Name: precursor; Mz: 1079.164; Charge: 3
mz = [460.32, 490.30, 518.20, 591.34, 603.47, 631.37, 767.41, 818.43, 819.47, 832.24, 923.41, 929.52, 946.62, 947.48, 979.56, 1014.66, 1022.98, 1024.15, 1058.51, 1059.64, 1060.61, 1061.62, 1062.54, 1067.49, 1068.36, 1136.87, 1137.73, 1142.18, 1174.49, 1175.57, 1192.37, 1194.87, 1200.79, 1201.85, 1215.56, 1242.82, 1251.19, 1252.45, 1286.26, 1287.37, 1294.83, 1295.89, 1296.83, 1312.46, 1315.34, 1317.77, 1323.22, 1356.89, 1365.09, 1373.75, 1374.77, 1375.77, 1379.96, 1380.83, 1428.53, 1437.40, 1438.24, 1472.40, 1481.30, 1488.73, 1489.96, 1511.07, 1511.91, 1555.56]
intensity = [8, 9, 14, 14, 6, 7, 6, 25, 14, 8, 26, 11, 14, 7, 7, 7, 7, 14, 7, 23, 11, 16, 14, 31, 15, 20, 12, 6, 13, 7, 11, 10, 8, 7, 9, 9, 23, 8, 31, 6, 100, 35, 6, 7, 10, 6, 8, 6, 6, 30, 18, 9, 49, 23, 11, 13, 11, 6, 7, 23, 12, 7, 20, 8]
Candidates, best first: {"QSFDGISNDNLSSHASSN[Deamidated]GGSLLQNITDNNK": "70%"}
Precursor neutral mass: 3234.470 Da
Peaks accounted for: 460.32 -> b4-18 | 490.30 -> y4 | 518.20 -> b5-17 | 591.34 -> y5 | 631.37 -> b6-17 | 818.43 -> y7 | 819.47 -> y7 isotope | 832.24 -> y16(2+) | 929.52 -> y8-17 | 946.62 -> y8 | 979.56 -> y19(2+) | 1022.98 -> y20(2+) | 1059.64 -> y9 | 1060.61 -> y9 isotope | 1136.87 -> y22(2+) or b23-18(2+) | 1174.49 -> b11-17 | 1175.57 -> b11-17 isotope | 1251.19 -> y24(2+) | 1294.83 -> y25(2+) | 1323.22 -> b26(2+) | 1373.75 -> y13 | 1374.77 -> y13 isotope | 1379.96 -> y27(2+) | 1437.40 -> y28(2+) | 1488.73 -> y14

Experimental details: Species listed for the study: Bathymodiolus thermophilus and Bathymodiolus azoricus. Sample conditions: material: gill tissue. Enzymatic digestion was performed using trypsin. Fragment m/z values are accurate only to about 0.5.